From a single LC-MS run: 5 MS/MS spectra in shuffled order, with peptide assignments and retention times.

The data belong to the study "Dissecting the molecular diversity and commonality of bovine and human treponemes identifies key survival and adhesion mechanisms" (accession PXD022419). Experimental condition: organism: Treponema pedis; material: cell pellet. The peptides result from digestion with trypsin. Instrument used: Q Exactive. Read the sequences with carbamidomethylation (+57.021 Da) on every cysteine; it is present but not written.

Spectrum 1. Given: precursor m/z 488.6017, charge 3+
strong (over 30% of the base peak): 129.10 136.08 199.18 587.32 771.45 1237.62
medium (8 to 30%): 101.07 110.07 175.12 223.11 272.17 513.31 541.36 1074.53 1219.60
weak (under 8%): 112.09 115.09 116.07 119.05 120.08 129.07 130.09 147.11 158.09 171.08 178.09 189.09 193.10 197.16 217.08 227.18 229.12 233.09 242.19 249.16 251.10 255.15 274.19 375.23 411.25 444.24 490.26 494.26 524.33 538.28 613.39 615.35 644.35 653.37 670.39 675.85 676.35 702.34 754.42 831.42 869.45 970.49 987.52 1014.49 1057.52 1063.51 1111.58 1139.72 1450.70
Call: IIYSTDTELRPR
Confidence in the match: 0.99
Marked peaks: imm(R-NH3) (112.09), imm(Y) (136.08), y1-NH3 (158.09), ST-H2O internal (171.08), y1 (175.12), ST internal (189.09), a2 (199.18), TD internal (217.08), YS-CO internal (223.11), b2 (227.18), YS-H2O internal (233.09), YS internal (251.10), y2-NH3 (255.15), y2 (272.17), y3-NH3 (411.25), y8++ (494.26), y4-NH3 (524.33), y4 (541.36), y5-NH3 (653.37), y5 (670.39), y11++ (675.85), y6-NH3 (754.42), y6 (771.45), y7-NH3 (869.45), y8-NH3 (970.49), y8 (987.52), y9-NH3 (1057.52), y10-H2O (1219.60), y10 (1237.62)
Retention time: 33.7 min

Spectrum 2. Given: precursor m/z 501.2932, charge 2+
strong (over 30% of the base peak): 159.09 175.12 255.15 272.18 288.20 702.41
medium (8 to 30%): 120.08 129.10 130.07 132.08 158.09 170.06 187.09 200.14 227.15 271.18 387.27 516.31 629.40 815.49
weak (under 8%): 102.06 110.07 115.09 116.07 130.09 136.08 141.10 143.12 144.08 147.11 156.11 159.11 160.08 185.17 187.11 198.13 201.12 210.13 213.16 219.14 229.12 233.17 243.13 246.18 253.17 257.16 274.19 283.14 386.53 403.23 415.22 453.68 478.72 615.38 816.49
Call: WISVLDIR
Confidence in the match: 0.99
Marked peaks: y1-NH3 (158.09), imm(W) (159.09), SV-CO internal (159.11), y1 (175.12), VL-CO internal (185.17), SV internal (187.11), IS internal (201.12), VL internal (213.16), LD internal (229.12), y2-NH3 (271.18), a2 (272.18), y2 (288.20), y3 (403.23), SVLD internal (415.22), y4 (516.31), y5 (615.38), y6 (702.41), y7 (815.49)
Retention time: 56.8 min

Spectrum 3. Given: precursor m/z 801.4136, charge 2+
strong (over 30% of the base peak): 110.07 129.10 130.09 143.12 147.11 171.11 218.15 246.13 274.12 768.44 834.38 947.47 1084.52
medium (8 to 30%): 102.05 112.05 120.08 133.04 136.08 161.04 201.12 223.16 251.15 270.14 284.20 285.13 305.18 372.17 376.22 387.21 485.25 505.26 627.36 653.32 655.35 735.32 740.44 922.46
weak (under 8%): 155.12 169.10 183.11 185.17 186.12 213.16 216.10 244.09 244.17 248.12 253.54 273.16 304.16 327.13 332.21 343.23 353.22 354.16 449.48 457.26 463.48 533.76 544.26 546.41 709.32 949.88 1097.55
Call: GLLSFHIVDDEASAK
Confidence in the match: 0.99
Marked peaks: imm(E) (102.05), imm(H) (110.07), imm(F) (120.08), y1-H2O (129.10), y1-NH3 (130.09), a2 (143.12), y1 (147.11), b2 (171.11), IV-CO internal (185.17), y2-NH3 (201.12), IV internal (213.16), y2 (218.15), HI-CO internal (223.16), HI internal (251.15), b3 (284.20), FH internal (285.13), y3 (305.18), b4-H2O (353.22), SFH-H2O internal (354.16), SFH internal (372.17), y4 (376.22), LSFH internal (485.25), y5 (505.26), y10-H2O++ (533.76), a6 (627.36), b6 (655.35), y7 (735.32), a7 (740.44), b7 (768.44), y8 (834.38), y9 (947.47), y10 (1084.52), b10 (1097.55)
Retention time: 50.0 min

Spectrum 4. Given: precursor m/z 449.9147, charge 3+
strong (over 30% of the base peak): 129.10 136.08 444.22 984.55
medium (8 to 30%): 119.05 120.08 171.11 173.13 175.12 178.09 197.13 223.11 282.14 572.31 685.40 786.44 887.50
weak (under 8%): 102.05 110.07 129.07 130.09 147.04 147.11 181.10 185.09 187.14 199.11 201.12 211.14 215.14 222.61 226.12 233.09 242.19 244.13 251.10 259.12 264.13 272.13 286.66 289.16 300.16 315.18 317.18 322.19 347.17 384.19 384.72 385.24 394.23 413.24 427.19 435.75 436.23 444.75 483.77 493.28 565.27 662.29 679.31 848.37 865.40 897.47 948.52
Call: YSLPTTLKPGDR
Confidence in the match: 0.99
Marked peaks: imm(Y) (136.08), PT-CO internal (171.11), SL-CO internal (173.13), y1 (175.12), PT-H2O internal (181.10), TL-CO internal (187.14), TL-H2O internal (197.13), PT internal (199.11), SL internal (201.12), LP internal (211.14), TL internal (215.14), y4++ (222.61), a2 (223.11), b2-H2O (233.09), LK internal (242.19), b2 (251.10), y2-H2O (272.13), PTT-H2O internal (282.14), y5++ (286.66), PTT internal (300.16), y3 (347.17), y7-H2O++ (384.72), LPTT internal (413.24), y4-NH3 (427.19), y4 (444.22), y9-H2O++ (483.77), y5 (572.31), y6 (685.40), y7 (786.44), y8 (887.50), y9 (984.55)
Retention time: 35.4 min

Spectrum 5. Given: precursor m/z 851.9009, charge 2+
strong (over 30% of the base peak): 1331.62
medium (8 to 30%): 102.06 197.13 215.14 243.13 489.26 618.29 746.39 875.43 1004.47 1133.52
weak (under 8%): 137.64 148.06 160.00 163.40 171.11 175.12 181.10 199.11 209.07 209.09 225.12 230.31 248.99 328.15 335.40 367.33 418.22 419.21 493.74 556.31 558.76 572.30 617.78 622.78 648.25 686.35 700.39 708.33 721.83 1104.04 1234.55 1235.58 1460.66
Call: ELEPTEEEKEAGWR
Confidence in the match: 0.99
Marked peaks: a1 (102.06), PT-CO internal (171.11), y1 (175.12), PT-H2O internal (181.10), PT internal (199.11), a2 (215.14), b2-H2O (225.12), b2 (243.13), EPT internal (328.15), y3 (418.22), y4 (489.26), y8-H2O++ (493.74), y9-NH3++ (558.76), y10++ (617.78), y5 (618.29), y12-H2O++ (721.83), y6 (746.39), y7 (875.43), y8 (1004.47), y9 (1133.52), y10 (1234.55), y11 (1331.62), y12 (1460.66)
Retention time: 32.9 min